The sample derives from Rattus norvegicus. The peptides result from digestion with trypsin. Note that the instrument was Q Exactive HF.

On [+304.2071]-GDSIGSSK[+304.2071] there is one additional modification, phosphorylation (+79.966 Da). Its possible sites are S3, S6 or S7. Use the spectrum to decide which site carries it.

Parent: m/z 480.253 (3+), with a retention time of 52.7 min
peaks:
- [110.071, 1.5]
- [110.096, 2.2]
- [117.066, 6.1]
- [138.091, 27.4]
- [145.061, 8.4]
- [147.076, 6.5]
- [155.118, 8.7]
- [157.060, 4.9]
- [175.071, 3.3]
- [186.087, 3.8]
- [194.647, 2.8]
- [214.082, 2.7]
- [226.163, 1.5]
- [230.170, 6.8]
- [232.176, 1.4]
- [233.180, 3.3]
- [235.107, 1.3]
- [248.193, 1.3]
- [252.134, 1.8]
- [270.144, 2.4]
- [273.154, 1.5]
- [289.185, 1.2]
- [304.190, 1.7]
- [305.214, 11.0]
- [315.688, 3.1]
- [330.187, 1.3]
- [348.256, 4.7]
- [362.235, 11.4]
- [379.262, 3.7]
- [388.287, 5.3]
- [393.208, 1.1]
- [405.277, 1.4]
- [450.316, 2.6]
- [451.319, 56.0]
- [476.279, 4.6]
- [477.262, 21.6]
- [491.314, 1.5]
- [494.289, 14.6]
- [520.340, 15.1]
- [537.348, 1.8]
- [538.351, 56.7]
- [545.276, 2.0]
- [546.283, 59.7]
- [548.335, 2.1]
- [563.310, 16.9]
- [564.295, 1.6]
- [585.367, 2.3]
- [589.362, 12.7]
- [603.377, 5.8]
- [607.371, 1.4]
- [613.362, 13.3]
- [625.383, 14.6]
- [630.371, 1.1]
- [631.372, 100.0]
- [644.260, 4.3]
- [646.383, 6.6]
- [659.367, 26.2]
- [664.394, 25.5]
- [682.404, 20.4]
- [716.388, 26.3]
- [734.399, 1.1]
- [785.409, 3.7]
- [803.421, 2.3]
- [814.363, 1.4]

Modification site S3, peptide [+304.2071]-GDS[+79.9663]IGSSK[+304.2071]. Fits S3, not S6: y3 at 625.383, b3 at 644.260 and y4 at 682.404. With the modification on S3 there is a fit to y2 at 538.351, y3 at 625.383 and y4 at 682.404; with it on S7 there is not.

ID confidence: 99%
Ion assignments: 117.066 is internal-GS-CO | 145.061 is internal-GS | 147.076 is internal-SS-CO | 157.060 is internal-SS-H2O | 175.071 is internal-SS | 226.163 is y1²⁺ | 304.190 is y3-H2O²⁺ | 305.214 is tag ion | 362.235 is b1 | 451.319 is y1 | 477.262 is b2 | 520.340 is y2-H2O | 538.351 is y2 | 546.283 is b3-H3PO4 | 607.371 is y3-H2O | 625.383 is y3 | 644.260 is b3 | 659.367 is b4-H3PO4 | 664.394 is y4-H2O | 682.404 is y4 | 716.388 is b5-H3PO4 | 803.421 is b6-H3PO4 | 814.363 is b5